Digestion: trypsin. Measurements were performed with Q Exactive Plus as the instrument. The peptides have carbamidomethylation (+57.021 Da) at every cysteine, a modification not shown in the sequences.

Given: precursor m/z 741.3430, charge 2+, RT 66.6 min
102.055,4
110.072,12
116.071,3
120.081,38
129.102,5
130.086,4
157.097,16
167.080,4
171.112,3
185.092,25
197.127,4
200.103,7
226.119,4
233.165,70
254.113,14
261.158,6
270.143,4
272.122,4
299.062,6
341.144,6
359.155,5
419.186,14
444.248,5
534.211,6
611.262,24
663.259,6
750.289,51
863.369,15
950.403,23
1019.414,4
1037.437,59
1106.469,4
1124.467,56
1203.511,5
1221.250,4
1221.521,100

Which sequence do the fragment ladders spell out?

The neutral mass of the precursor (m/z 741.3430, 2+) is 1480.671 Da.

y ladder, read from the C-terminal end, beginning with water plus a proton (19.018):
y? 419.186: +400.168 = an unresolved gap
y? 534.211: +115.025 = D
y? 663.259: +129.048 = E
y? 750.289: +87.030 = S
y? 863.369: +113.080 = L/I
y? 950.403: +87.034 = S
y? 1037.437: +87.034 = S
y? 1124.467: +87.030 = S
y? 1221.521: +97.054 = P
Remainder from the last y ion to MH+: 260.16 = a gap that could be F + L/I

Reading, N- to C-terminus: <260.16>PSSSLSED<400.168> (unresolved stretches are given as masses). L = Leu or Ile.

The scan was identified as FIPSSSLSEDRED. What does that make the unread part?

260.16 Da is FI, whose residues add up to 260.152.
400.168 Da is RED, whose residues add up to 400.171.
Its calculated mass is 1480.668 Da, and the precursor gives 1480.671.

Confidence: almost certain, 99%
Assignments: [(419.19, "y3"), (534.21, "y4"), (663.26, "y5"), (750.29, "y6"), (863.37, "y7"), (950.40, "y8"), (1037.44, "y9"), (1124.47, "y10"), (1221.52, "y11"), (611.26, "y11²⁺"), (261.16, "b2"), (1019.41, "y9-H2O"), (1106.47, "y10-H2O"), (1203.51, "y11-H2O"), (233.17, "a2"), (157.10, "int. PS-CO"), (167.08, "int. PS-H2O"), (185.09, "int. PS"), (254.11, "int. PSS-H2O"), (272.12, "int. PSS"), (359.16, "int. PSSS"), (102.06, "imm(E)"), (120.08, "imm(F)")]